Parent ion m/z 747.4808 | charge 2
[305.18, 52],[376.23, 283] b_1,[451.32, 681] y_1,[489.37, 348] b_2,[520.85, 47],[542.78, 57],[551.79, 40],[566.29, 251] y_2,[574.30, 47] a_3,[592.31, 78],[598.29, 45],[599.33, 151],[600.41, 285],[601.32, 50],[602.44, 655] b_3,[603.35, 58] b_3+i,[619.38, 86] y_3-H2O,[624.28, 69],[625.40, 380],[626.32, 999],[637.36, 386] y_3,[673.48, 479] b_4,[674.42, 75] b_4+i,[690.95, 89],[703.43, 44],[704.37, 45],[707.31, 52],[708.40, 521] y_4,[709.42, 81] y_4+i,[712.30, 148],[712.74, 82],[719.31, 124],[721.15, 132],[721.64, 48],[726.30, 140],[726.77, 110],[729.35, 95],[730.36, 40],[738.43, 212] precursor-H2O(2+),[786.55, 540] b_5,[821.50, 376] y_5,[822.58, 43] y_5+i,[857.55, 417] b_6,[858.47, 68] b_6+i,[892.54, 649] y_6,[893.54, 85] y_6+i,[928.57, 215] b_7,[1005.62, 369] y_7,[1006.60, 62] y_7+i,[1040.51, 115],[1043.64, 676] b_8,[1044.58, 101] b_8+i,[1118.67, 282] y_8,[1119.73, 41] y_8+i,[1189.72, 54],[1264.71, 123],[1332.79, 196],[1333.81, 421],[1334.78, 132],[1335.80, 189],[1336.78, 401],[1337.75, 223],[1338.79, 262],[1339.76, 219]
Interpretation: (+304.21)-ALIALAADK(+304.21)
How sure: 99%
Modified residues: a TMTpro tag on the N-terminus and a TMTpro tag on K9; Intensity explained: 59%; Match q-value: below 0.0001; Observed mass: 1492.947 Da; Order not shown by the fragments: none

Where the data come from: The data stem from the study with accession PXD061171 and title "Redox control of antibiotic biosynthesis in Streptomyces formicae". This sample is of Streptomyces formicae origin. Experimental condition: material: whole-cell biomass; medium: SFM agar; time: 5 days growth. Proteins were digested with trypsin. Fragmentation was carried out by CID, with Orbitrap Eclipse as the instrument. Expect fragment mass errors of up to 0.5 m/z.